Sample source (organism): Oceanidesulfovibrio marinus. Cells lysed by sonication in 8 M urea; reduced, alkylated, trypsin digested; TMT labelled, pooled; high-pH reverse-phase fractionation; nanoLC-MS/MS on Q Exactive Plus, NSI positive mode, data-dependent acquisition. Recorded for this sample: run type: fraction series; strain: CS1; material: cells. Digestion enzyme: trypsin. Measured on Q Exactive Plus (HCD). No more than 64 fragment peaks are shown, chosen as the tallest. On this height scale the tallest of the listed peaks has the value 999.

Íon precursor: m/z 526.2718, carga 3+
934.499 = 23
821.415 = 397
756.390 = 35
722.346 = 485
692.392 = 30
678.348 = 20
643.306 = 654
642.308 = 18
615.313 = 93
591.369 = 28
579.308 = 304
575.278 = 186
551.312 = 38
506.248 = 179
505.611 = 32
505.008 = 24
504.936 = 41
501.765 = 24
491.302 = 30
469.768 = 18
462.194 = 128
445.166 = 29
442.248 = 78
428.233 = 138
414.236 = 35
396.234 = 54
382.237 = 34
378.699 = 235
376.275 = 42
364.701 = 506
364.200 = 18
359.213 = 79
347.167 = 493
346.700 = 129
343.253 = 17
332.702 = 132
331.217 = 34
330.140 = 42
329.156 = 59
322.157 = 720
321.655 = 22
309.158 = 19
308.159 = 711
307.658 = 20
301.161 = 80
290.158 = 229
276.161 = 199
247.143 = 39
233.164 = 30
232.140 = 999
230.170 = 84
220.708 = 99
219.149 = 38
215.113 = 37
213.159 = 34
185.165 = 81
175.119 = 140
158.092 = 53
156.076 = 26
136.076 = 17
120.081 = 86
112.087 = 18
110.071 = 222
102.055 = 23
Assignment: [TMT6plex]-EM[Oxidation]HIVFLDN[Deamidated]GR
Confidence: near certain
Could also be: none found
Chemical formula: C66[13C]4H110N17[15N]O21S | Share of listed intensity explained: 71% | Backbone bonds with an ion: 10 of 10 | Order not shown by the fragments: none
Assigned peaks: 102.06 imm. E, 110.07 imm. H, 112.09 imm. R-NH3, 120.08 imm. F, 158.09 y1-NH3, 175.12 y1, 185.17 internal IV-CO, 213.16 internal IV, 215.11 y2-NH3, 219.15 internal VF-CO, 230.17 tag ion, 232.14 y2, 247.14 internal VF, 322.16 b3 2+, 329.16 y3-H2O, 330.14 y3-NH3, 331.22 a1, 347.17 y3, 359.21 b1, 378.70 b4 2+, 428.23 b5 2+, 442.25 b2-CH4SO, 445.17 y4-NH3, 462.19 y4, 501.77 b6 2+, 504.94 precursor-CH4SO 3+, 506.25 b2, 575.28 y5, 579.31 b3-CH4SO, 615.31 a3, 643.31 b3, 692.39 b4-CH4SO, 722.35 y6, 756.39 b4, 821.42 y7, 934.50 y8